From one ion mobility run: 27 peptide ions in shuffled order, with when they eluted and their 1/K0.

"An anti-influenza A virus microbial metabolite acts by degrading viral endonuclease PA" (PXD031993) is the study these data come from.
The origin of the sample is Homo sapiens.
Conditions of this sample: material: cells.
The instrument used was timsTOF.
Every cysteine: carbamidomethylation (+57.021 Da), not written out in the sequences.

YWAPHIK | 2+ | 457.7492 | 26.8 min | 0.827
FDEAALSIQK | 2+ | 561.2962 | 37.2 min | 0.901
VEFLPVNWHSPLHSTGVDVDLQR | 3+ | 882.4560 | 68.5 min | 0.997
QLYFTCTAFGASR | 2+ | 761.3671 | 55.5 min | 1.024
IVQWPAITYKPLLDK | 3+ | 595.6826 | 68.9 min | 0.890
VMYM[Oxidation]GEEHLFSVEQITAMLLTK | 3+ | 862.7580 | 87.6 min | 0.967
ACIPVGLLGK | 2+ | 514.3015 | 53.1 min | 0.857
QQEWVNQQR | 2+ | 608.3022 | 14.5 min | 0.920
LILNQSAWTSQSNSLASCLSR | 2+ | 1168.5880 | 67.2 min | 1.283
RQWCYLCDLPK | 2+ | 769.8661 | 46.7 min | 1.066
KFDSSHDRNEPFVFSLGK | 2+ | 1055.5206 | 44.3 min | 1.216
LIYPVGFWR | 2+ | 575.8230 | 74.7 min | 0.888
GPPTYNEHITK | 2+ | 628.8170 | 12.6 min | 0.923
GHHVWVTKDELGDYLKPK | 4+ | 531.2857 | 36.9 min | 0.847
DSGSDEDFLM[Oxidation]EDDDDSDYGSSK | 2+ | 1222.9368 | 40.4 min | 1.234
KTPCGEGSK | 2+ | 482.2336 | 1.5 min | 0.816
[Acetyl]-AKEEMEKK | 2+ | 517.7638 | 15.5 min | 0.851
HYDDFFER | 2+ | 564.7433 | 33.1 min | 0.908
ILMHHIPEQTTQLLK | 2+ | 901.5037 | 37.8 min | 1.207
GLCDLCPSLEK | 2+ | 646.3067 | 43.9 min | 0.947
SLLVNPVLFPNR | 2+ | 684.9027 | 72.1 min | 0.980
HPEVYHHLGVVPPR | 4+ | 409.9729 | 19.8 min | 0.797
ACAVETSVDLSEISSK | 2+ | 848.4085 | 45.5 min | 1.097
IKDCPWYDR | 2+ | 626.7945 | 24.0 min | 0.947
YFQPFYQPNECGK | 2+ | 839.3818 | 48.6 min | 1.067
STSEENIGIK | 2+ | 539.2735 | 17.0 min | 0.855
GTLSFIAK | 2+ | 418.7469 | 38.9 min | 0.792